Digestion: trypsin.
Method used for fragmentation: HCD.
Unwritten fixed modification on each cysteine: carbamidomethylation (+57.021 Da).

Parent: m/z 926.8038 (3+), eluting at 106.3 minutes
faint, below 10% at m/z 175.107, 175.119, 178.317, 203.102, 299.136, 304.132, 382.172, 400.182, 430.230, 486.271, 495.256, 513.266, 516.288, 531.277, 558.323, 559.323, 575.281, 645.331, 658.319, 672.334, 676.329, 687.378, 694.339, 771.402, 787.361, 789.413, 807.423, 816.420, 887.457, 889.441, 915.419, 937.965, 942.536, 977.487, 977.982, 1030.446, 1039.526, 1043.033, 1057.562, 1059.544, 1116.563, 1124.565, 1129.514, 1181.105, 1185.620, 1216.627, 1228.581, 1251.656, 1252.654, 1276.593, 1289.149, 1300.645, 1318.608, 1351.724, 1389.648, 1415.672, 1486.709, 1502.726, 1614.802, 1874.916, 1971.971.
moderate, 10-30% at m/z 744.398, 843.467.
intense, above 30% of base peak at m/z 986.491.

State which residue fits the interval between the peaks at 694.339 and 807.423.
The difference is 113.084, which corresponds to leucine or isoleucine (L/I), residue mass 113.084.

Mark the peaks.
175.107 (a2) | 175.119 (y1) | 203.102 (b2) | 400.182 (b5-18) | 486.271 (internal PPYK) | 513.266 (b6-18) | 516.288 (y4) | 531.277 (b6) | 575.281 (internal PYKAD) | 645.331 (y5) | 672.334 (internal PPYKAD) | 676.329 (b7-18) | 694.339 (b7) | 744.398 (y6) | 789.413 (b8-18) | 807.423 (b8) | 843.467 (y7) | 889.441 (y15^2) | 937.965 (y16^2) | 942.536 (y8) | 977.487 (y17-18^2) | 977.982 (y17-17^2) | 986.491 (y17^2) | 1043.033 (y18^2) | 1057.562 (y9) | 1124.565 (y19^2) | 1181.105 (y20^2) | 1185.620 (y10) | 1216.627 (y21^2) | 1300.645 (y11) | 1415.672 (y12) | 1486.709 (y13) | 1614.802 (y14) | 1874.916 (y16) | 1971.971 (y17)

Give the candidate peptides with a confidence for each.
TTGSALYIPPYKADDQDVVVELNNR
Estimated probability: 99%

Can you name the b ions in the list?
b2, b6, b7 and b8.

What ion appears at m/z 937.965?
m/z 937.965: y16^2, the last 16 residues (PYKADDQDVVVELNNR), charge 2+.

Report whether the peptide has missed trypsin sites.
It contains 1, located after K12.